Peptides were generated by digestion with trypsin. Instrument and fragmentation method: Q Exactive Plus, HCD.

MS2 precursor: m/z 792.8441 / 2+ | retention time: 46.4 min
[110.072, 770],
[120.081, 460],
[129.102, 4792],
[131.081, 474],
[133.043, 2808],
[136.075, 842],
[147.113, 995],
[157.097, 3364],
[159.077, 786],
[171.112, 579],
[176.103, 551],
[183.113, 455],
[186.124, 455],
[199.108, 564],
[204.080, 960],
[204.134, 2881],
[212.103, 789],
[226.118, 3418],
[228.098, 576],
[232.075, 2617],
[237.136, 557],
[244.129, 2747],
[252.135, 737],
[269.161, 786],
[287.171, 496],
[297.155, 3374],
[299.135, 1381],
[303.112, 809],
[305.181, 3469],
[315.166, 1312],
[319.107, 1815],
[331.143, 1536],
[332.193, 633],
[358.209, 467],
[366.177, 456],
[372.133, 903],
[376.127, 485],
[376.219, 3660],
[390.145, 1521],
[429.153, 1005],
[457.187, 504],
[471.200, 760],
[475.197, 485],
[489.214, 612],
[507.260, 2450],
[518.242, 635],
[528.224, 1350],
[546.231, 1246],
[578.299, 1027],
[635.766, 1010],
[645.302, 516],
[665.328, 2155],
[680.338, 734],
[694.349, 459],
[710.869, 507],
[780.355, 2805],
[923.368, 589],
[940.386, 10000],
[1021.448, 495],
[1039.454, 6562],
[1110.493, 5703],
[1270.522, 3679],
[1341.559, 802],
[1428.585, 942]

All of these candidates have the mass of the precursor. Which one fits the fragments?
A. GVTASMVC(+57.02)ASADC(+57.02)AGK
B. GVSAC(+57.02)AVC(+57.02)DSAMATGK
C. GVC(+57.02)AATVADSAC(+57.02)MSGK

Which one? B, GVSAC(+57.02)AVC(+57.02)DSAMATGK. Matched fragment ions of the b and y series: 4 for A, 21 for B and 4 for C.

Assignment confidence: 99%
Fragment assignments:
147.113 y1
204.134 y2
305.181 y3
376.219 y4
507.260 y5
578.299 y6
665.328 y7
780.355 y8
940.386 y9
1039.454 y10
1110.493 y11
1270.522 y12
635.766 y12^2
1341.559 y13
1428.585 y14
157.097 b2
244.129 b3
315.166 b4
475.197 b5
546.231 b6
645.302 b7
186.124 y2-H2O
287.171 y3-H2O
358.209 y4-H2O
923.368 y9-NH3
1021.448 y10-H2O
226.118 b3-H2O
297.155 b4-H2O
457.187 b5-H2O
528.224 b6-H2O
129.102 a2
518.242 a6
131.081 int SA-CO
159.077 int SA
171.112 int AV
204.080 int AC(+57.02)-CO
232.075 int AC(+57.02)
303.112 int AC(+57.02)A
319.107 int SAC(+57.02)
331.143 int C(+57.02)AV
390.145 int SAC(+57.02)A
133.043 C(cam) immonium